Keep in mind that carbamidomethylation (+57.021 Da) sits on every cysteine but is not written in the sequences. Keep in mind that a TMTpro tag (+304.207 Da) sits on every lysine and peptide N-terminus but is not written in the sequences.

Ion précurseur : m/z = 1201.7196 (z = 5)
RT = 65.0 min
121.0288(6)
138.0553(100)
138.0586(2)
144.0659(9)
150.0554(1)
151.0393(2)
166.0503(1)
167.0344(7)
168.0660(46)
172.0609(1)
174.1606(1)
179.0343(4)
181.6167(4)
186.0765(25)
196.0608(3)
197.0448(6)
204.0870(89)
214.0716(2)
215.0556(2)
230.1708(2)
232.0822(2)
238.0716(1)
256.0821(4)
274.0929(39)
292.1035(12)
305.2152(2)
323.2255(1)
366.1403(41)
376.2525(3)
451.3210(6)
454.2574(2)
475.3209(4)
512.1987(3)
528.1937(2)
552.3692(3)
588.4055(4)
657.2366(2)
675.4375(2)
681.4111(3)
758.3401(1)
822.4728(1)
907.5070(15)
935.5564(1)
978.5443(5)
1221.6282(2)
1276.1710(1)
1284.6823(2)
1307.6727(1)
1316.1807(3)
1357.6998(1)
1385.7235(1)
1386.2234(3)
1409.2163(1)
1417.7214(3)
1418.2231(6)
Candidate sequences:
#1 AVISM[Oxidation]LN[Glycan:HexNAc6Hex7Fuc1NeuAc3]ETMNEAPEETK as its M+1 isotope [90%]
Explained intensity: 87%
Bonds covered: 12 of 17
Neutral mass: 6003.562 Da (M+1 peak)
Peaks accounted for:
451.3210,y1
552.3692,y2
681.4111,y3
907.5070,y5
454.2574,y5²⁺
978.5443,y6
1221.6282,y8
376.2525,b1
475.3209,b2
588.4055,b3
675.4375,b4
822.4728,b5
935.5564,b6
138.0553,ox HexNAc fragment
144.0659,ox HexNAc fragment
168.0660,ox HexNAc-2H2O
186.0765,ox HexNAc-H2O
204.0870,ox HexNAc
274.0929,ox NeuAc-H2O
292.1035,ox NeuAc
366.1403,ox HexHexNAc
512.1987,ox HexHexNAcFuc
528.1937,ox Hex2HexNAc
657.2366,ox HexHexNAcNeuAc
1316.1807,Y0²⁺
1417.7214,Y1²⁺
305.2152,intact tag
1418.2231,Y1²⁺ M+1

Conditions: Sample from Mus musculus. Sample details: strain: C57BL/6J; material: substantia nigra; extract: phosphopeptide enrichment (Fe-NTA); method: TMTpro multiplex, Orbitrap LC-MS/MS; mixed conditions: alpha-synuclein monomer or preformed fibril injection, normoxia (21% oxygen) or hypoxia (11% oxygen). Proteolysis: trypsin. Ions fragmented via HCD.